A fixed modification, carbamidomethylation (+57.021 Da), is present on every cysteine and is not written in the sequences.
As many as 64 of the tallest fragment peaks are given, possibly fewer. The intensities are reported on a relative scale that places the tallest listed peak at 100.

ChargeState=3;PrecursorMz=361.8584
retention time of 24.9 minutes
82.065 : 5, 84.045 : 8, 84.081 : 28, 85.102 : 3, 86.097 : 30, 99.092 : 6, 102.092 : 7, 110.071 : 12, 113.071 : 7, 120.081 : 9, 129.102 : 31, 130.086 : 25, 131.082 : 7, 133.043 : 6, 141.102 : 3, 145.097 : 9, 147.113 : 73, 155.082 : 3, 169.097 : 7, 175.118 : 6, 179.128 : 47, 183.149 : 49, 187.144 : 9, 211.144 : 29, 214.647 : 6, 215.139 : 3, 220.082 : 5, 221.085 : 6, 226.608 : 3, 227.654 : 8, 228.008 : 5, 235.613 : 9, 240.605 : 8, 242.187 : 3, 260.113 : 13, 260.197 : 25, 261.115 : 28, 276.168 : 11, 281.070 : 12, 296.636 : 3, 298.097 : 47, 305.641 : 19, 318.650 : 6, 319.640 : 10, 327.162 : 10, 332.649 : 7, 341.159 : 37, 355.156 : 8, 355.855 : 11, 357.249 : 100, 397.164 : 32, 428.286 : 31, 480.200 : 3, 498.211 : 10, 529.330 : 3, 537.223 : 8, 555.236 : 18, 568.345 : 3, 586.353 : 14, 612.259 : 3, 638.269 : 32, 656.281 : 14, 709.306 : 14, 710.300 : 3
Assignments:
84.081 imm(K-NH3)
86.097 imm(L/I)
110.071 imm(H)
129.102 y1-H2O
130.086 y1-NH3
133.043 a1
141.102 int(AP-CO)
147.113 y1
169.097 int(AP)
179.128 y3 2+
183.149 int(PI-CO)
211.144 int(PI)
214.647 y4 2+
240.605 b4-H2O 2+
242.187 y2-H2O
260.197 y2
298.097 b2
319.640 b6-H2O 2+
355.156 b7-H2O 2+
355.855 precursor-H2O 3+
357.249 y3
397.164 b3
428.286 y4
480.200 b4-H2O
498.211 b4
529.330 y5
537.223 b5-H2O
555.236 b5
568.345 y6-H2O
586.353 y6
638.269 b6-H2O
656.281 b6
709.306 b7-H2O
Best candidate: CHVTGTAPIK, very high
PTMs: only the fixed ones | Molecular formula: C46H78N14O14S | Monoisotopic mass: 1082.5543 Da | Precursor mass error: -0.8 ppm | Share of listed intensity explained: 73% | Protein's organism: Mus musculus | Measured neutral mass: 1082.553 Da

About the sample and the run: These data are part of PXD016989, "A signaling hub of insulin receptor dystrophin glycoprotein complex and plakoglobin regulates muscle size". The sample under study is from Mus musculus. Sample details: extract: anion exchange (Resource Q) protein complex fraction, SDS-PAGE lane in-gel digest. Digestion: trypsin. Peptides were fragmented with HCD and the spectra were recorded on Q Exactive.